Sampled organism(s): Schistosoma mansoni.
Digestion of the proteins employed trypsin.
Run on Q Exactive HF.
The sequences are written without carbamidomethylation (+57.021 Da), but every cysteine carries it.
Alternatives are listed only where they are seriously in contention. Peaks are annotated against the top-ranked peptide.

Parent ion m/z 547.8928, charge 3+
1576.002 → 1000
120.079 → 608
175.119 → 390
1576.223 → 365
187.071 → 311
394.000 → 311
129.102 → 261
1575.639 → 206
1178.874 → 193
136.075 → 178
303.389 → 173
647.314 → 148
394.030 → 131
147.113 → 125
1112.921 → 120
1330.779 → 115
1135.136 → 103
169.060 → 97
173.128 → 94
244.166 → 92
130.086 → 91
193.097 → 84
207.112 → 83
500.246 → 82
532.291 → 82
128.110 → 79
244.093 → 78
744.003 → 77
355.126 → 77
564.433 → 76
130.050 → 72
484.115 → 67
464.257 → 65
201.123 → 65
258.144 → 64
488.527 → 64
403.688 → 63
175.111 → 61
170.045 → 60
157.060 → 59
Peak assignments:
  120.079 immonium F
  187.071 b2+
  129.102 y1-H2O+
  647.314 y5+
  147.113 y1+
  169.060 b2-H2O+
  130.086 y1-NH3+
  500.246 y4+
  244.093 b3+
  355.126 b4-H2O+
Call: EGGEFSDSGEFHESK
Certainty: 0.90
Other possibilities: none in contention
Calculated mass: 1640.6591 Da | Mass error: -1.5 ppm | Backbone bonds with an ion: 5 of 14 | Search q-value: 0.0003 | From protein: Nucleosome assembly protein (A0A5K4F8R8) | Position in protein: 10-24 | Organism: Schistosoma mansoni | Stretches of unproven order: E1-G2, E4-E10, H12-S14